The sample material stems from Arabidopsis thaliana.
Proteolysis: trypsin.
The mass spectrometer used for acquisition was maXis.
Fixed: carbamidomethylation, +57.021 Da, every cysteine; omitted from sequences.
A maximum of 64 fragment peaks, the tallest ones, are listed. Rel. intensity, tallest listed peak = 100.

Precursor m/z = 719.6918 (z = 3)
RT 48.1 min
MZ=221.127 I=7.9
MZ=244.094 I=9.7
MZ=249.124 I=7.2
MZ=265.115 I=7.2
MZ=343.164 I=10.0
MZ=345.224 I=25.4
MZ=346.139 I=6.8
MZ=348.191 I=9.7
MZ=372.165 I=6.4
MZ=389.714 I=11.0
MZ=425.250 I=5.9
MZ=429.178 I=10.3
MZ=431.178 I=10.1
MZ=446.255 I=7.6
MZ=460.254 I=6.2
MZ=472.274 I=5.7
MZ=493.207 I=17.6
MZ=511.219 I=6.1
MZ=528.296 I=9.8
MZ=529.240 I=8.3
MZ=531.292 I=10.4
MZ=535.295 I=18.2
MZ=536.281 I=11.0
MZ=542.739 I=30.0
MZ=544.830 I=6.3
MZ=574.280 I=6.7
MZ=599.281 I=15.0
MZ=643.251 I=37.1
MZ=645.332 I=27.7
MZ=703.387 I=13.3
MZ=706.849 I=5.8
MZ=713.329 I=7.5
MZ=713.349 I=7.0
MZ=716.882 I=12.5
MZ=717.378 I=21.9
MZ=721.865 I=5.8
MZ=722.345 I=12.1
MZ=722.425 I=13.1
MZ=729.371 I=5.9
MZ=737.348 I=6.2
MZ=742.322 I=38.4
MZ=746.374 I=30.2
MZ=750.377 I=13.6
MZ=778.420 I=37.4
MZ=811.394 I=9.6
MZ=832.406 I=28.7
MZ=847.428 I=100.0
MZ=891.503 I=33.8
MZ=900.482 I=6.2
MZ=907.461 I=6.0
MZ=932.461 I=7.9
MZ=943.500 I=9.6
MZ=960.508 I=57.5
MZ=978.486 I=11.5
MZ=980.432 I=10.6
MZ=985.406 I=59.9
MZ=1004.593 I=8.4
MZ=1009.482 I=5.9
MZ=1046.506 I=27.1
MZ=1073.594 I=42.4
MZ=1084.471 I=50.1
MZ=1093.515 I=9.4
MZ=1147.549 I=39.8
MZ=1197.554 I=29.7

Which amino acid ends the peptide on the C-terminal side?
Residue: arginine (R).

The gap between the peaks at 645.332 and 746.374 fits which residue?
The match is threonine (T): gap 101.042, residue mass 101.048.

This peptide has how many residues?
It has 20 residues.

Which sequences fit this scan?
HSETGMVDQVLLTTNADGLR
Assignment confidence: near certain, 99%

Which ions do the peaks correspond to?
[(244.094, "internal DQ"), (343.164, "internal VDQ"), (345.224, "y_3+"), (429.178, "b_8++"), (460.254, "y_4+"), (493.207, "b_9++"), (528.296, "y_10-H2O++"), (531.292, "y_5+"), (542.739, "b_10++"), (599.281, "b_11++"), (643.251, "b_6+"), (645.332, "y_6+"), (742.322, "b_7+"), (746.374, "y_7+"), (847.428, "y_8+"), (943.500, "y_9-NH3+"), (960.508, "y_9+"), (985.406, "b_9+"), (1073.594, "y_10+"), (1084.471, "b_10+"), (1197.554, "b_11+")]

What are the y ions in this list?
y3, y4, y5, y6, y7, y8, y9 and y10.